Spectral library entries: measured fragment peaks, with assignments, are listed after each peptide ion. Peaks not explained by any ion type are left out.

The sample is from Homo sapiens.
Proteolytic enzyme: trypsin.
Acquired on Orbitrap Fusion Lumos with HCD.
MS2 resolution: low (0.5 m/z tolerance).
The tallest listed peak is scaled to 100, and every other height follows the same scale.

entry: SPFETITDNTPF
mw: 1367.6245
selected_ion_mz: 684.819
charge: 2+
mz: [120.10, 157.05, 185.09, 263.06, 332.07, 364.12, 544.25, 562.14, 563.10, 657.24, 675.32, 790.24, 1005.30, 1006.31, 1106.33]
intensity: [9, 5, 7, 100, 5, 4, 9, 8, 4, 10, 9, 5, 6, 4, 4]
assignment: ["imm. F", "a2", "b2", "y2", "b3", "y3", "b5-H2O", "b5", "b5 iso1", "b6-H2O", "b6", "y7-NH3", "b9", "b9 iso1", "b10"]
Conf.: 99%